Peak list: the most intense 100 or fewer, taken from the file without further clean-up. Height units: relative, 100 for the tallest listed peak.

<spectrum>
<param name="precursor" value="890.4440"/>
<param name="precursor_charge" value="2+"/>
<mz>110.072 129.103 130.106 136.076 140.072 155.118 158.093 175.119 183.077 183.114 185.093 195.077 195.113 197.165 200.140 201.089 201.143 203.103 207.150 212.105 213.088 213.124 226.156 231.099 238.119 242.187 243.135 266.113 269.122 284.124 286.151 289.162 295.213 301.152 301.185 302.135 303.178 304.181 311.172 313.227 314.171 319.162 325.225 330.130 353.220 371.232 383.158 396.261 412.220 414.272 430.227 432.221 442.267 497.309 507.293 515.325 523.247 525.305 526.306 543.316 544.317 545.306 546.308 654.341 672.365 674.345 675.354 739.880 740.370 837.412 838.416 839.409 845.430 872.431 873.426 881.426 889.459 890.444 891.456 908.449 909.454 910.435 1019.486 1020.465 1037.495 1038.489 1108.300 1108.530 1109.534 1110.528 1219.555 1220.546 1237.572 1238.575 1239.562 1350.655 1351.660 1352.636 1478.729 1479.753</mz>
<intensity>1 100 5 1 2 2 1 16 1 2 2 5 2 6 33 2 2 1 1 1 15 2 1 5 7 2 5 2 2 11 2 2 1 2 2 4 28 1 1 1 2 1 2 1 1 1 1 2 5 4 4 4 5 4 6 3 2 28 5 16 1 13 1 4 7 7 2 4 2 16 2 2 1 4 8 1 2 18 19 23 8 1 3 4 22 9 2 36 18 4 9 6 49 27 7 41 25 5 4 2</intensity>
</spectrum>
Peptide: ETAKLEAEAYELEQR, probability 0.99
PTMs: none | Molecular formula: C76H122N20O29 | Error: +2.7 ppm | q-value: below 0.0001 | Protein: ATP synthase subunit 4, mitochondrial (atp-3, Q7SE71) | Species: Neurospora crassa | Stretches of unproven order: E1-T2
Explained peaks: immonium Y (136.076), y1-NH3 (158.093), y1 (175.119), EA-H2O internal (183.077), AK internal (200.140), EA internal (201.089), AK internal M+1 (201.143), a2 (203.103), b2-H2O (213.088), b2 (231.099), KL internal (242.187), LE internal (243.135), b3-H2O (284.124), y2-NH3 (286.151), TAK internal (301.185), b3 (302.135), y2 (303.178), y2 M+1 (304.181), LEA internal (314.171), EAE internal (330.130), KLE-H2O internal (353.220), KLE internal (371.232), b4-H2O (412.220), TAKL internal (414.272), b4 (430.227), y3 (432.221), AKLE internal (442.267), b5-H2O (525.305), b5-H2O M+1 (526.306), b5 (543.316), b5 M+1 (544.317), y4 (545.306), y4 M+1 (546.308), b6-H2O (654.341), y5 (674.345), y5 M+1 (675.354), y12++ (739.880), y6 (837.412), y6 M+1 (838.416), b8 (872.431), p++ (890.444), y7 (908.449), y7 M+1 (909.454), y8-H2O (1019.486), y8-NH3 (1020.465), y8 (1037.495), y9 (1108.530), y9 M+1 (1109.534), y9 M+2 (1110.528), y10-H2O (1219.555), y10 (1237.572), y10 M+1 (1238.575), y11 (1350.655), y11 M+1 (1351.660)

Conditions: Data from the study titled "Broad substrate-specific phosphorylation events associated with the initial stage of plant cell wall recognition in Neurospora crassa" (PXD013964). Source organism: Neurospora crassa. Experimental condition: strain: FGSC 2489; genotype: wild type; medium: Vogel's salts, pre-grown on 2% sucrose; treatment: cellobiose; dose: 0.5%; time: 2 minute. The peptides result from digestion with trypsin. Measurements were performed with Q Exactive as the instrument.